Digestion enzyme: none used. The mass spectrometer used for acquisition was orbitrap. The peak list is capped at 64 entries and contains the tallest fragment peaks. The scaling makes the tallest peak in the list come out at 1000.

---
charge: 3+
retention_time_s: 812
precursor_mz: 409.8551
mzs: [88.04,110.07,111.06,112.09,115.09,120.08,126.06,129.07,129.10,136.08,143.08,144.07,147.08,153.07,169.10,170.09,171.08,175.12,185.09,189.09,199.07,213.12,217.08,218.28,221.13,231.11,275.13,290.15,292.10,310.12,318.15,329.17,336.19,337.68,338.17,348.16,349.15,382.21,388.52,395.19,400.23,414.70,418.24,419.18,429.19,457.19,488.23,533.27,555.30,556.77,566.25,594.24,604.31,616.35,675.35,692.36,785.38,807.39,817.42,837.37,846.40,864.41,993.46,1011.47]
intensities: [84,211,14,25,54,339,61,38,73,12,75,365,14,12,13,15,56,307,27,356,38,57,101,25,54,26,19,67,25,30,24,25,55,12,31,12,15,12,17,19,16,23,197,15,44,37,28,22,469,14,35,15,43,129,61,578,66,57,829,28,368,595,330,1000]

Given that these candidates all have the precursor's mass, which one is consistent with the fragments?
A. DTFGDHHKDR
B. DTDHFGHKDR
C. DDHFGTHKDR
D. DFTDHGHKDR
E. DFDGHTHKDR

Answer: A

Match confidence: 0.99
Assignments:
- 1011.47: y8
- 864.41: y7
- 692.36: y5
- 555.30: y4
- 846.40: y7-H2O
- 189.09: a2
- 120.08: immonium F
- 993.46: y8-H2O
- 175.12: y1
- 110.07: immonium H
- 418.24: y3
- 217.08: b2
- 88.04: a1
- 290.15: y2
- 807.39: y6
- 199.07: b2-H2O
- 457.19: internal-FGDH
- 338.17: y5-NH3++
- 310.12: internal-GDH
- 112.09: immonium R-NH3
- 395.19: y6-H2O++
- 275.13: internal-HH
- 400.23: y3-H2O
- 556.77: y9++
- 337.68: y5-H2O++